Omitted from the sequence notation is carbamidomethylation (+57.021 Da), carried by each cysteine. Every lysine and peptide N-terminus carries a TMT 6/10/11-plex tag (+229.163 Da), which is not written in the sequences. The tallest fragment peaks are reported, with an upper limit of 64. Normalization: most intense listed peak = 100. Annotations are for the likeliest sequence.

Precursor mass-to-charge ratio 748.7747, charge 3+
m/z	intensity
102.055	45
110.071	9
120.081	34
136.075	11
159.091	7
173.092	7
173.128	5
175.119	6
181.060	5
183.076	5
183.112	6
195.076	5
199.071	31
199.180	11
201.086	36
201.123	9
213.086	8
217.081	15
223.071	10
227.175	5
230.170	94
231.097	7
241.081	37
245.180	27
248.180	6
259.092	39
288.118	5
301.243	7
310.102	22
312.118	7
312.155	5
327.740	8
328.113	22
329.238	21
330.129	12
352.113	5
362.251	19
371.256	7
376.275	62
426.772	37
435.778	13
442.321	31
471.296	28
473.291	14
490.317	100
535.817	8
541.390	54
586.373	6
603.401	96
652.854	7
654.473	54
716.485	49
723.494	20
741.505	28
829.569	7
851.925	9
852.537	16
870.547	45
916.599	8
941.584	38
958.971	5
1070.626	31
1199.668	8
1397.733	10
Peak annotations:
376.275 y1
490.317 y2
603.401 y3
716.485 y4
829.569 y5
916.599 y6
329.238 b1
442.321 b2
541.390 b3
654.473 b4
741.505 b5
870.547 b6
941.584 b7
1070.626 b8
1199.668 b9
473.291 y2-NH3
586.373 y3-NH3
723.494 b5-H2O
852.537 b6-H2O
1397.733 b11-H2O
301.243 a1
173.092 internal EA-CO
173.128 internal LS-CO
183.076 internal EA-H2O
183.112 internal LS-H2O
199.071 internal SE-H2O
199.180 internal LI-CO
201.086 internal EA
201.123 internal LS
217.081 internal SE
227.175 internal LI
231.097 internal EE-CO
241.081 internal EE-H2O
259.092 internal EE
288.118 internal SEA
312.118 internal EAE-H2O
330.129 internal EAE
102.055 imm. E
230.170 intact tag
Best candidate: VIVLSEAEEESLILNK, very high
Molecular formula: C95[13C]8H176N20[15N]2O32
Intensity explained: 77%
Backbone bonds with an ion: 15 of 15
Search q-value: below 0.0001

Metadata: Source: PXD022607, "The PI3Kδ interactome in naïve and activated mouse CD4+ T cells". The sample was sourced from Mus musculus. Sample details: material: CD4+ T cell blasts; extract: streptavidin affinity purification; mixed: p110δ-AviTag vs control pull-down, unstimulated vs TCR-stimulated. Digestion of the proteins employed trypsin. Instrument and fragmentation method: Q Exactive Plus, HCD.